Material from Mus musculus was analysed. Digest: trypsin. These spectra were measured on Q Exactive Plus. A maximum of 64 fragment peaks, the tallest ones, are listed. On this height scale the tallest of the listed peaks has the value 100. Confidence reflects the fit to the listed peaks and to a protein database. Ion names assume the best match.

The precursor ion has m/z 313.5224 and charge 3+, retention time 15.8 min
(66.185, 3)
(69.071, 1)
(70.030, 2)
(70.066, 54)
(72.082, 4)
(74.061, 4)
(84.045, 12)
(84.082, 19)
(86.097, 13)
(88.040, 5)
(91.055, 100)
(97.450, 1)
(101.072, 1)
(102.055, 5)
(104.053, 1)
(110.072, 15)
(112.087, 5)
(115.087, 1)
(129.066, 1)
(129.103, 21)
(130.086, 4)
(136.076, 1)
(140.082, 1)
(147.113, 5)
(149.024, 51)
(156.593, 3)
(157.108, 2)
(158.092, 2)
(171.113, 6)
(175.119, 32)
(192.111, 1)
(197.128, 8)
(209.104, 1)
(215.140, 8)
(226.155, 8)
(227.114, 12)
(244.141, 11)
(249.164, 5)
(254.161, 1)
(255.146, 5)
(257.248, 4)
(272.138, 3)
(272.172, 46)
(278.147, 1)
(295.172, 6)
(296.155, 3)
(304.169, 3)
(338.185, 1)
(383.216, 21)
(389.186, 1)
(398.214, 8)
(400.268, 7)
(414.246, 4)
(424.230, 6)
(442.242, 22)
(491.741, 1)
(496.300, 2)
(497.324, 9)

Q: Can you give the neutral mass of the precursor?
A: 937.545 Da; that is (m/z − 1.00728) times 3.

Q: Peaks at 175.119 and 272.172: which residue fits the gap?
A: It works out to 97.053, which fits proline (P) (residue mass 97.053).

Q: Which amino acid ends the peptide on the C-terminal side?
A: R, that is, arginine.

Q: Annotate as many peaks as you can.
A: y1 +R 175.119, y2 +P 272.172, y3 +K 400.268, y4 +P 497.324, y4^2 249.164, b2 +SR 244.141, b4 +PT 442.242, y1-18 157.108, y1-17 158.092, y2-18 254.161, y2-17 255.146, b2-17 227.114, b4-18 424.230, a4 414.246, imm. P 70.066, imm. T 74.061, imm. K-17 84.082, imm. R-17 112.087

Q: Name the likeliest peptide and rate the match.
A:
1. SRPTPKPR	almost certain

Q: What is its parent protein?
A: Rho GTPase-activating protein 44 (Arhgap44, Q5SSM3), residues 722 to 729.

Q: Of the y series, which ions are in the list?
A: y1, y2, y3 and y4.

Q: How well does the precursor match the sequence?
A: Error -0.4 ppm vs. calculated m/z 313.5225.

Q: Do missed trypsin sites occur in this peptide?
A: No missed cleavages.